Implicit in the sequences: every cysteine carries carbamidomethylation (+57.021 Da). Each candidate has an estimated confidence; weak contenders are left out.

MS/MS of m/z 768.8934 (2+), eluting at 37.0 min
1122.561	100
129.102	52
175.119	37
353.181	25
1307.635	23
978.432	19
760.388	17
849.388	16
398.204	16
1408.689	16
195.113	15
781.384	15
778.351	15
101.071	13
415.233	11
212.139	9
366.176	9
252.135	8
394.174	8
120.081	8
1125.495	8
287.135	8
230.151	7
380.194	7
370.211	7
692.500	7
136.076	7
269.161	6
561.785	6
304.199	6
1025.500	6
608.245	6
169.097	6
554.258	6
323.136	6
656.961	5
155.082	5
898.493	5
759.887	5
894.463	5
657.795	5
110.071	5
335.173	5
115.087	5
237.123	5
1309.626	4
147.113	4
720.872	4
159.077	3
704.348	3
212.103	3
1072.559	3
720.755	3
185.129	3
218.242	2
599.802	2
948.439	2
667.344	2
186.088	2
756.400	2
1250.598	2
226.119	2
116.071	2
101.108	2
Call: KTGQPMINLYTDR
Confidence: 99%
Formula: C66H109N19O21S
Calculated mass: 1535.7766 Da
Error: -2.8 ppm
Bond coverage: 10 of 12
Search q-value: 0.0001
Neutral mass: 1535.772 Da
Matched peaks: y1+ at 175.12; y4+ at 554.26; y5+ at 667.34; y6+ at 781.38; y7+ at 894.46; y8+ at 1025.50; y9+ at 1122.56; y9++ at 561.79; y10+ at 1250.60; y11+ at 1307.64; y12+ at 1408.69; b2+ at 230.15; b4+ at 415.23; b7+ at 756.40; b2-H2O+ at 212.14; b3-H2O+ at 269.16; b4-NH3+ at 398.20; a1+ at 101.11; parent-H2O++ at 759.89; parent-NH3++ at 760.39; int TG at 159.08; int GQ at 186.09; int QP at 226.12; int TGQ at 287.14; imm. Q at 101.07; imm. Y at 136.08

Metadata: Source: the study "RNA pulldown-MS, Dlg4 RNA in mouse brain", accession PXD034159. The material is from Mus musculus. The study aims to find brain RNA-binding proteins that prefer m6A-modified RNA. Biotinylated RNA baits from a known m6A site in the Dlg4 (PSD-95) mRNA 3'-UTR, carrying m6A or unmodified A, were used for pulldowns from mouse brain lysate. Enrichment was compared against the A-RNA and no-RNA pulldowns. Sample details: material: brain lysate; extract: RNA pulldown eluate (biotin elution). Proteins were proteolysed with trypsin. What were the spectra measured on? Q Exactive HF.